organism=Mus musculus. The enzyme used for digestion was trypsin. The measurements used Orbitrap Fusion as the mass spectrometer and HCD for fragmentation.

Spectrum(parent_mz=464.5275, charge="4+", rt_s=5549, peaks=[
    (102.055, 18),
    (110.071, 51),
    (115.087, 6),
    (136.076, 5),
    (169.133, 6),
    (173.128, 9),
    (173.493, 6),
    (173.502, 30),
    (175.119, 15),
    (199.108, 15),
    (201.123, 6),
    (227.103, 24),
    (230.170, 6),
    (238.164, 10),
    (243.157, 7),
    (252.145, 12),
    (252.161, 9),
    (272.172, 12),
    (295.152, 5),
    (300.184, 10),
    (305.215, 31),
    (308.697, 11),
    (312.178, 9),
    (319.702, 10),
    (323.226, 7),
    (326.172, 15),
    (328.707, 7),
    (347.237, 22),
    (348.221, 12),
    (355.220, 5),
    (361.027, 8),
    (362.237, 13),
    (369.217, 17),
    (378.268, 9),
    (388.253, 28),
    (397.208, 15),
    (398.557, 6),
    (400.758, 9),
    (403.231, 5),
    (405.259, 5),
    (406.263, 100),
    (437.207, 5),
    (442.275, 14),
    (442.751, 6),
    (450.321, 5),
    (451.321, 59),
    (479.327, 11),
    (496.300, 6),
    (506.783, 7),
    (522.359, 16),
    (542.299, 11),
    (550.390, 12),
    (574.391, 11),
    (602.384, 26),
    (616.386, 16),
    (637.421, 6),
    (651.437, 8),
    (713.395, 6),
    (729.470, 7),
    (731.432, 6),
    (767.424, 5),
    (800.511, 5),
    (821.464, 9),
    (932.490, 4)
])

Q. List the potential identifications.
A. [+304.2071]-TPPHFQAHLAK[+304.2071]
Conf.: 99%

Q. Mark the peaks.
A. b1 406.263, y1 451.321, imm(H) 110.071, intact tag 305.215, b4^2 369.217, y2 522.359, b7^2 542.299, a1 378.268, b6^2 506.783, b5^2 442.751

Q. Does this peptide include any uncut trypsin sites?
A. No missed cleavages.

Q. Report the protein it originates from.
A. Kinesin-like protein KIF15 (Kif15, Q6P9L6), residues 1144 to 1154.

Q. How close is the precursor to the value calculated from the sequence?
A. Taking 464.5263 as the calculated m/z, the error equals +2.6 ppm.

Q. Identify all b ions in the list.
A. b1, b4, b5, b6 and b7.